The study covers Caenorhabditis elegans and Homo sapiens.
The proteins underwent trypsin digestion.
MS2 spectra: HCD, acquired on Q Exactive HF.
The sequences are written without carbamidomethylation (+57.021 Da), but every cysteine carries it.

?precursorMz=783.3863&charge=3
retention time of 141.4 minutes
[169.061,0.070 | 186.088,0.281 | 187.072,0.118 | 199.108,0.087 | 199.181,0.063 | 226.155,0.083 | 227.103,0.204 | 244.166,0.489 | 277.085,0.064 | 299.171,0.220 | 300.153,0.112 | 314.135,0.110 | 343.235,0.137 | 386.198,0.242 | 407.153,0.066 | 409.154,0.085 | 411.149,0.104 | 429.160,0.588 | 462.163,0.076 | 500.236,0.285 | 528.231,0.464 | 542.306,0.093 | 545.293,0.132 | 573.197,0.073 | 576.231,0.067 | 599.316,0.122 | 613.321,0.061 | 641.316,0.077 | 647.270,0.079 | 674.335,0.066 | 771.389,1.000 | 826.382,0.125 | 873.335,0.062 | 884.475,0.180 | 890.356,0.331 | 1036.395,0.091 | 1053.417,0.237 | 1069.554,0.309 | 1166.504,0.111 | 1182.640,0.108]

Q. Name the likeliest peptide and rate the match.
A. DAIEM[Oxidation]ANEYLIGQLPESDVPK, 99%

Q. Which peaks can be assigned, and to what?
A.
mz,ion
169.061,b2-H2O
186.088,int AN
187.072,b2
199.108,int PE-CO
226.155,y2-H2O
227.103,int PE
244.166,y2
277.085,int EM[Oxidation]
299.171,int IGQ
300.153,b3
314.135,int PES
343.235,y3
386.198,y7++
429.160,int PESD
462.163,int EM[Oxidation]AN
528.231,int PESDV
545.293,y5
576.231,b5
647.270,b6
674.335,y6
771.389,y7
873.335,b8-NH3
884.475,y8
890.356,b8
1036.395,b9-NH3
1053.417,b9
1069.554,y10
1166.504,b10
1182.640,y11

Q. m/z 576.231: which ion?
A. For m/z 576.231, the assignment is b5: the first 5 residues (DAIEM), charge 1+.

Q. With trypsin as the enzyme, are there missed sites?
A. Missed cleavages: none.

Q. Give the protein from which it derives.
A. Cytochrome b5 heme-binding domain-containing protein (cytb-5.2, O01816, Caenorhabditis elegans), residues 69 to 89.

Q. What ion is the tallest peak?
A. m/z 771.389 represents y7, namely the last 7 residues (PESDVPK), charge 1+.